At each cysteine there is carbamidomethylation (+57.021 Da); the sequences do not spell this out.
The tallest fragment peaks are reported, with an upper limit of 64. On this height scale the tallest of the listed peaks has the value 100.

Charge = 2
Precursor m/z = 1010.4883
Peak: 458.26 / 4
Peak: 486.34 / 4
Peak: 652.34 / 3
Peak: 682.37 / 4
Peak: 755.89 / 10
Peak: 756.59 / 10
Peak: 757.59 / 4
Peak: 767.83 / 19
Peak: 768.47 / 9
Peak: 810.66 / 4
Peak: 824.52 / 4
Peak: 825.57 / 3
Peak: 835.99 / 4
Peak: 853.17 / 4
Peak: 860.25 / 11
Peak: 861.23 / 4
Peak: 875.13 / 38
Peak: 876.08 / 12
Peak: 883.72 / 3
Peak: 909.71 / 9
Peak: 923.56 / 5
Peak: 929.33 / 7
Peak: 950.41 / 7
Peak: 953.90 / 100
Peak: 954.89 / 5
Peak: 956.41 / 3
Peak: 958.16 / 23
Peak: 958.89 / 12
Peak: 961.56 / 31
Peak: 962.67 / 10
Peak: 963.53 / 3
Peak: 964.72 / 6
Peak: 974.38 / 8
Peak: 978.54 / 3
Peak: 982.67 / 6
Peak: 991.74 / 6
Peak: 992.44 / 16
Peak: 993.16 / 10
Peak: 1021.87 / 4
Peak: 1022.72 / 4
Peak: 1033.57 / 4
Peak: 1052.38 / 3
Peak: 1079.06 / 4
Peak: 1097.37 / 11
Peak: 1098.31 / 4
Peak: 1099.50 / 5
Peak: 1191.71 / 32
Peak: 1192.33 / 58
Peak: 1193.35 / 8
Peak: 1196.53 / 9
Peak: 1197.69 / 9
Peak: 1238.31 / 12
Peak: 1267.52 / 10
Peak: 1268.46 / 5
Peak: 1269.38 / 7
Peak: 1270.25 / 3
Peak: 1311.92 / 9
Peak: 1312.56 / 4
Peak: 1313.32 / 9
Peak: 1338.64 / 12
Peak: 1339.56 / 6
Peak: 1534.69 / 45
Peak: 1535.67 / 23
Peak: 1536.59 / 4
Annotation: 950.41 is y9 | 1097.37 is y10 | 1196.53 is y11 | 1267.52 is y12 | 1338.64 is y13 | 1534.69 is y15 | 767.83 is y15++ | 909.71 is y18++ | 486.34 is b5 | 682.37 is b7 | 923.56 is b10 | 458.26 is a5 | 1098.31 is y10 isotope | 1268.46 is y12 isotope | 1339.56 is y13 isotope | 1535.67 is y15 isotope
Candidate peptides: {"MALGLPVAAVM(ox)NCADNTGAK": 0.90}
Modified residues: oxidation on M11
Monoisotopic mass: 2018.9588 Da
Cleavages seen: 7 of 19
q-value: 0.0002
Protein match: Uncharacterized protein (CHLRE_04g211800v5, A8J9W0)
Residues the ladder does not order: M1-A2, L3-L5, P6-V7, N12-K20

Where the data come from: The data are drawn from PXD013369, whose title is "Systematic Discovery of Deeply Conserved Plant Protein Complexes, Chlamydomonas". Organism(s): Chlamydomonas reinhardtii. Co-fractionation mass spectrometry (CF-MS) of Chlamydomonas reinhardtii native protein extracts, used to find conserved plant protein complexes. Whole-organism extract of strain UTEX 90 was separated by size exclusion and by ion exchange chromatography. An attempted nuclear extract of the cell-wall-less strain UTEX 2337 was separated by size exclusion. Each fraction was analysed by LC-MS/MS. Sample conditions: run type: fraction series; strain: UTEX 2337 (cell wall-less); material: whole cells; extract: nuclear extract (CelLytic PN kit); method: size exclusion fractionation (BioSep-SEC-s4000), Orbitrap Fusion; fraction: 14. enzyme=trypsin. Fragment m/z values are accurate only to about 0.5.